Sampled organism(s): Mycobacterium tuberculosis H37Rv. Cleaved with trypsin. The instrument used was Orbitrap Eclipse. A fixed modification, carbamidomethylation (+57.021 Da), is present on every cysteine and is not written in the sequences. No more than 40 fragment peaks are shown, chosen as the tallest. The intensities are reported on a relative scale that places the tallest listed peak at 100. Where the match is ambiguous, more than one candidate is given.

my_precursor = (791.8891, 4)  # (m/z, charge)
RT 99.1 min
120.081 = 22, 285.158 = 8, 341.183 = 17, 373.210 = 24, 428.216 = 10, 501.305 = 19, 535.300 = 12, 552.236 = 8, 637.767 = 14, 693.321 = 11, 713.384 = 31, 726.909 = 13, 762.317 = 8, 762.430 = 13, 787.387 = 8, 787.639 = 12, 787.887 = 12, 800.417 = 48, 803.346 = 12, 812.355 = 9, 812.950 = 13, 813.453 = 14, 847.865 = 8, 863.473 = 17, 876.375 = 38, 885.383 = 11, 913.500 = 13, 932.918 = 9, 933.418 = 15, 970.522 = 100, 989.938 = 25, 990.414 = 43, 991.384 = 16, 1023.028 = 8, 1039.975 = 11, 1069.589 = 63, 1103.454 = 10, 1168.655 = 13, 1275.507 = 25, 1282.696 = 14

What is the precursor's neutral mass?
It comes to 3163.527 Da, via (m/z − 1.00728) × 4.

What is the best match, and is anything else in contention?
QACDFRDNLGDFTTAGLNVVGISPDKPEK - high, 99%

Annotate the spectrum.
mz,ion
120.08,imm(F)
285.16,int. NLG
341.18,int. PDK
373.21,y3
428.22,int. SPDK
501.31,y4
535.30,y10++
552.24,b9-NH3++
637.77,b11-H2O++
713.38,y6
726.91,y14++
762.32,b13-NH3++
762.43,y15++
787.39,precursor-H2O++++
787.64,precursor-NH3++++
787.89,precursor-NH3++++ iso1
800.42,y7
812.36,b14-H2O++
812.95,y16++
813.45,y16++ iso1
847.87,b15-H2O++
863.47,y17++
876.38,b16-H2O++
885.38,b16++
913.50,y8
932.92,b17-H2O++
933.42,b17-NH3++
970.52,y9
989.94,b18-H2O++
1023.03,y20++
1039.98,b19-NH3++
1069.59,y10
1103.45,b9-NH3
1168.66,y11
1275.51,b11-NH3
1282.70,y12